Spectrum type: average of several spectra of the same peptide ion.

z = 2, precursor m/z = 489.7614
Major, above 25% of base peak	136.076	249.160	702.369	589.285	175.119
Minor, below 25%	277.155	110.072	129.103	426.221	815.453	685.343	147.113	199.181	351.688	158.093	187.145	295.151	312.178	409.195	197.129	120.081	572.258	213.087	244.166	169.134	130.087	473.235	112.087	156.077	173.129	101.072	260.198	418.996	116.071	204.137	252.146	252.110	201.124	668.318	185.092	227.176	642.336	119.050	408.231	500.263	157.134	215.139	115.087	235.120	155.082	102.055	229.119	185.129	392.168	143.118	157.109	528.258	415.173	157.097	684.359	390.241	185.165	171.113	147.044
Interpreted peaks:
y1: 175.12
y2: 312.18
y3: 426.22
y4: 589.29
y5: 702.37
y5²⁺: 351.69
y6: 815.45
y6²⁺: 408.23
b2: 277.16
b3: 390.24
y1-H2O: 157.11
y1-NH3: 158.09
y3-NH3: 409.20
y4-NH3: 572.26
y5-NH3: 685.34
a2: 249.16
int(II-CO): 199.18
int(II): 227.18
int(NH): 252.11
int(YNH): 415.17
int(IYNH): 528.26
immonium H: 110.07
immonium R-NH3: 112.09
immonium Y: 136.08
Top candidate: YIIYNHR
ID confidence: 99%
Formula: C46H67N13O11
Monoisotopic mass: 977.5083 Da
Matched intensity: 80%
Bond coverage: 6 of 6
Residues whose order the peaks leave open: none

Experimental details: The sample was obtained from Escherichia coli. Fragmentation by HCD.